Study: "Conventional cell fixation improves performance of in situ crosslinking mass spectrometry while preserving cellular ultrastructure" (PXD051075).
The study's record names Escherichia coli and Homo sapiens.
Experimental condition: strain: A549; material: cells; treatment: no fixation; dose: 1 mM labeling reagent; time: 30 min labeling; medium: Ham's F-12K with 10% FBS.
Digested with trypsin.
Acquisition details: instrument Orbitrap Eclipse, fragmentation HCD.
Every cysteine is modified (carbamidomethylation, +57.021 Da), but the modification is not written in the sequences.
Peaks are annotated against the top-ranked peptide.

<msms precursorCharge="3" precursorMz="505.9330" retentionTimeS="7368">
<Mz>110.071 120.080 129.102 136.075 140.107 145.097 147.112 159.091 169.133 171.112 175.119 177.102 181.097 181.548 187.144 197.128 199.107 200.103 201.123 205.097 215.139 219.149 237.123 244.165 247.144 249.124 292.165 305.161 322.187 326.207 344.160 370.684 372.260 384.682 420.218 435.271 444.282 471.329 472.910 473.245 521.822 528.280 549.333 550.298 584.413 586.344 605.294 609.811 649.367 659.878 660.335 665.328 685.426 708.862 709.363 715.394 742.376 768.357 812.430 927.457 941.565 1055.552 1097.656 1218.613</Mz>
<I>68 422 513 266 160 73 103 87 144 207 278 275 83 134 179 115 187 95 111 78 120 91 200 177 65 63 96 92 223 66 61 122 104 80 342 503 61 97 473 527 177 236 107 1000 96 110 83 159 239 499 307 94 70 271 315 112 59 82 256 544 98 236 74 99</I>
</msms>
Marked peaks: 175.119 is y1 +R; 322.187 is y2 +F; 435.271 is y3 +L; 550.298 is y4 +D; 649.367 is y5 +V; 812.430 is y6 +Y; 927.457 is y7 +D; 1055.552 is y8 +K; 528.280 is y8^2+; 1218.613 is y9 +Y; 609.811 is y9^2+; 660.335 is y10^2+ +T; 708.862 is y11^2+ +P; 472.910 is y11^3+; 197.128 is b2 +VP; 305.161 is y2-NH3; 169.133 is a2; 171.112 is internal PT-CO; 181.097 is internal PT-H2O; 199.107 is internal PT; 292.165 is internal YK; 605.294 is internal PTYKD; 768.357 is internal PTYKDY; 120.080 is imm(F); 136.075 is imm(Y); 473.245 is y11^3+ isotope; 709.363 is y11^2+ isotope
Peptide call: VPTYKDYVDLFR (very strong, 99%)
Mods: none; Elemental formula: C72H106N16O20; Precursor error: +0.2 ppm; Intensity explained: 60%; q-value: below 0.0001; Source protein: DNA-dependent protein kinase catalytic subunit (PRKDC, P78527); Location: 521-532; Order not fixed by the main ion series: none